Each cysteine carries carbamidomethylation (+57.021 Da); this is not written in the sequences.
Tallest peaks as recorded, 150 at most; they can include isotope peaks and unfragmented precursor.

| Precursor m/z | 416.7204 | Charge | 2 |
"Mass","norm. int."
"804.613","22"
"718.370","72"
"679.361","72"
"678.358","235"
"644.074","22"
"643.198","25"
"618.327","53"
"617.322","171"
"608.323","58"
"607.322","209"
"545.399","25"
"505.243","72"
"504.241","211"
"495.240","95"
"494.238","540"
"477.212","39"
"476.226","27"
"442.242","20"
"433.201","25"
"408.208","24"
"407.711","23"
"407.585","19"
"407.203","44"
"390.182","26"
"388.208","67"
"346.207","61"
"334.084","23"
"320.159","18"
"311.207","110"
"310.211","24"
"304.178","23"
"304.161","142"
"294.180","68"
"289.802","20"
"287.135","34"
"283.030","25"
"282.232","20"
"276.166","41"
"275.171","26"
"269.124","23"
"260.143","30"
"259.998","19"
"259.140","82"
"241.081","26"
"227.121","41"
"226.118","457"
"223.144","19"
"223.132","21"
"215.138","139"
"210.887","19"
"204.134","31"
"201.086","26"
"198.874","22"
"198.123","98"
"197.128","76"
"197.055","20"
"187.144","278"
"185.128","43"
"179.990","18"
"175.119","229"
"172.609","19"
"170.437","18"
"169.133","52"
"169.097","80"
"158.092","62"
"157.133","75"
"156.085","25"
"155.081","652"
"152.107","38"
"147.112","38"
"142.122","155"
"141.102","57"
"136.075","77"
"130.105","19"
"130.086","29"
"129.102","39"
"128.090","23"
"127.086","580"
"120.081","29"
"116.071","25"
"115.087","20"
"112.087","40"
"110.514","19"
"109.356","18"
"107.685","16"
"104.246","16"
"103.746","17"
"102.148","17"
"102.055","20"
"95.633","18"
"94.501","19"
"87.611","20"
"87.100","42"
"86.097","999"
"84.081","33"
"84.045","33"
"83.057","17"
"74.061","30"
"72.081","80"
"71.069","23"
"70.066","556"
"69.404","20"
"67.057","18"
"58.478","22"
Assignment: GPAISMTR (99%)
Mods: none | Formula: C34H61N11O11S | Calculated monoisotopic mass: 831.4273 Da | Precursor mass error: -1.2 ppm | Bond coverage: 7 of 7 | Taxon: Sparus aurata | Measured neutral mass: 831.426 Da
Peak labels: 175.119 (y1) | 276.166 (y2) | 407.203 (y3) | 494.238 (y4) | 607.322 (y5) | 304.161 (y5 2+) | 678.358 (y6) | 388.208 (y7 2+) | 155.081 (b2) | 226.118 (b3) | 158.092 (y1-NH3) | 259.140 (y2-NH3) | 390.182 (y3-NH3) | 476.226 (y4-H2O) | 477.212 (y4-NH3) | 127.086 (a2) | 198.123 (a3) | 407.711 (p-H2O 2+) | 141.102 (int. PA-CO) | 157.133 (int. AI-CO) | 169.097 (int. PA) | 185.128 (int. AI) | 70.066 (immonium P) | 74.061 (immonium T) | 86.097 (immonium L/I) | 112.087 (immonium R-NH3) | 71.069 (immonium P isotope) | 87.100 (immonium L/I isotope) | 128.090 (a2 isotope) | 156.085 (b2 isotope) | 227.121 (b3 isotope) | 260.143 (y2-NH3 isotope) | 408.208 (y3 isotope) | 495.240 (y4 isotope) | 608.323 (y5 isotope) | 679.361 (y6 isotope)
Probably co-isolated: LTIAEER/2 at m/z 416.23, with 215.138 (b2) | 433.201 (y3) | 504.241 (y4) | 617.322 (y5) | 718.370 (y6)

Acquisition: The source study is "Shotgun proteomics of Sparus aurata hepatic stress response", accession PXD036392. The sample comes from Sparus aurata. The sample: material: liver; trial: overcrowding; time: 54 days. The digestion used trypsin. MS/MS acquired on Q Exactive.